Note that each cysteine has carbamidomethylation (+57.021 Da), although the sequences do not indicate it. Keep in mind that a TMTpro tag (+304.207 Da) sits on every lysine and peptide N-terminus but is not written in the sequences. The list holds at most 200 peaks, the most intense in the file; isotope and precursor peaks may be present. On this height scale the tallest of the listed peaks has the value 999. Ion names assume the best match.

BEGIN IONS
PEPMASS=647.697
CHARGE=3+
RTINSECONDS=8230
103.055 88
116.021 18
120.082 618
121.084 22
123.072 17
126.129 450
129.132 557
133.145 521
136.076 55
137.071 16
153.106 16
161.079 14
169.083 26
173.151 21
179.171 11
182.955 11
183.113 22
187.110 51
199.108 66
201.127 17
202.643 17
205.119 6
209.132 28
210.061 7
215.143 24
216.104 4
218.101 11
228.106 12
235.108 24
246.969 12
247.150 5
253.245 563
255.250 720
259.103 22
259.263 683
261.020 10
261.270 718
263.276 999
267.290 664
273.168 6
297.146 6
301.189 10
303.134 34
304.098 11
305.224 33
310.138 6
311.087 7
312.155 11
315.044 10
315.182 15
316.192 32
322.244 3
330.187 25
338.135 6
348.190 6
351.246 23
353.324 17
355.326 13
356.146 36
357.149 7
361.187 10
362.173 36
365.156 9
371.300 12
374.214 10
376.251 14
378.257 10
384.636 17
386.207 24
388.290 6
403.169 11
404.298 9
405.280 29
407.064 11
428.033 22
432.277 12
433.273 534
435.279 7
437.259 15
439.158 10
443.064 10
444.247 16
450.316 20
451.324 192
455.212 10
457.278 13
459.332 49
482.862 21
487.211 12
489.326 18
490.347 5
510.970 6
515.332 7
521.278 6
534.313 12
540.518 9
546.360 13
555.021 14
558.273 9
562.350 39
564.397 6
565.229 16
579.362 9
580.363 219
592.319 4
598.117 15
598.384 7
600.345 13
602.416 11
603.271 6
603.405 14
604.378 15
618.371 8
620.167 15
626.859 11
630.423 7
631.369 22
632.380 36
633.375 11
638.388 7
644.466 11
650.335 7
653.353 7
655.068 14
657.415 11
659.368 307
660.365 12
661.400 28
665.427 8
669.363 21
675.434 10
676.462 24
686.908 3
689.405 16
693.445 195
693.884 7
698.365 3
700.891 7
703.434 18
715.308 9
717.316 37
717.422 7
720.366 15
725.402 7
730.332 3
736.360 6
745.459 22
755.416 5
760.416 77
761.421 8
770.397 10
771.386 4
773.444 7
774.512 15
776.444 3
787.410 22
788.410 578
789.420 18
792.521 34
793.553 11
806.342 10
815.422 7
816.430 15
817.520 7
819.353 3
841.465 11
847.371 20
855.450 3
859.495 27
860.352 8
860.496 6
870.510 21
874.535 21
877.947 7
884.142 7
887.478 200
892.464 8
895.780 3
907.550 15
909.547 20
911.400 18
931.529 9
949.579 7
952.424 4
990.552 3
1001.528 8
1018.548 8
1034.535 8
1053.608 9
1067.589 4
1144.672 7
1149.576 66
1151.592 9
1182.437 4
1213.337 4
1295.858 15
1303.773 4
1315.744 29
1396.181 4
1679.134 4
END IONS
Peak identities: 451.32 y1 +K, 580.36 y2 +E, 693.45 y3 +L, 792.52 y4 +V, 907.55 y5 +D, 433.27 b1 +Q, 659.37 b3 +PE, 788.41 b4 +E, 887.48 b5 +V, 1149.58 b7 +FD, 562.35 y2-H2O, 675.43 y3-H2O, 774.51 y4-H2O, 770.40 b4-H2O, 771.39 b4-NH3, 405.28 a1, 631.37 a3, 760.42 a4, 338.14 internal PEE-H2O, 356.15 internal PEE, 362.17 internal VFD, 455.21 internal PEEV, 120.08 imm. F, 126.13 reporter ion, 129.13 reporter ion, 133.15 reporter ion, 121.08 imm. F M+1, 357.15 internal PEE M+1, 761.42 a4 M+1, 789.42 b4 M+1
Possible sequences: {"QPEEVFDVLEK": "99%"}
Modifications: only the fixed ones
Chemical formula: C76[13C]14H143N15[15N]4O27
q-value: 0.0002
Residues the ladder does not order: P2-E3

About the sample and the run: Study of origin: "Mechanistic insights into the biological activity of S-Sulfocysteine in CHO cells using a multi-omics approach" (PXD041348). The sample comes from Cricetulus griseus. Sample details: run type: fraction series; strain: CHO-K1 GS; material: cells; extract: tryptic peptides, high pH reversed-phase fraction; fraction: fraction 2. The digesting enzyme was trypsin. Which instrument? timsTOF Pro.